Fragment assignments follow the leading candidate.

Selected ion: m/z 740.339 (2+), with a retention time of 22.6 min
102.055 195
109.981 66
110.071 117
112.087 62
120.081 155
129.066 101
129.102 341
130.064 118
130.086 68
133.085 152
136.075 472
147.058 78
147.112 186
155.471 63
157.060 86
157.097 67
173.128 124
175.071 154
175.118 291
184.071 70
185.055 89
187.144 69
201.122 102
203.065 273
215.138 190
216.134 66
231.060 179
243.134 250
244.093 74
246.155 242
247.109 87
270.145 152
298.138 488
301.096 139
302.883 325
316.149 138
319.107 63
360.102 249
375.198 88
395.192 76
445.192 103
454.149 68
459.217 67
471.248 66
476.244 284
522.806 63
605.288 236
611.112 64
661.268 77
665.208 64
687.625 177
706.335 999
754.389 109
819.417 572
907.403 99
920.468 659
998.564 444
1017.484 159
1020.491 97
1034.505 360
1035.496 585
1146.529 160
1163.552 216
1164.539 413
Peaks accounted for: 175.12: y(1) +R, 246.16: y(2) +A, 375.20: y(3) +E, 476.24: y(4) +T, 605.29: y(5) +E, 706.34: y(6) +T, 819.42: y(7) +L, 920.47: y(8) +T, 1035.50: y(9) +N(deam), 1164.54: y(10) +E, 203.07: b(2) +DS, 316.15: b(3) +L, 445.19: b(4) +E, 661.27: b(6) +N(deam)T, 459.22: y(4)-NH3, 1017.48: y(9)-H2O, 1146.53: y(10)-H2O, 185.06: b(2)-H2O, 298.14: b(3)-H2O, 175.07: a(2), 173.13: internal-SL-CO, 187.14: internal-TL-CO, 201.12: internal-SL, 215.14: internal-TL, 243.13: internal-LE, 102.06: Imm-E, 112.09: Imm-R-NH3
Putative peptide: DSLEN(deam)TLTETEAR (99%)
Modified residues: deamidation on N5; Elemental formula: C59H98N16O28; Calculated mass: 1478.6736 Da; Cleavages seen: 11 of 12; Order taken from the database: D1-S2

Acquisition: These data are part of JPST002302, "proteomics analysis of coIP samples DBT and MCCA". Organism(s): Mus musculus. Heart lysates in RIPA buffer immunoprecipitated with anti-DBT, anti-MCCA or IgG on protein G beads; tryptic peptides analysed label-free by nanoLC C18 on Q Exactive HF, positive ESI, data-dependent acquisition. The sample: genotype: wild type; treatment: anti-MCCA antibody pull-down. The proteins were cleaved with trypsin. Note that fragmentation was by HCD.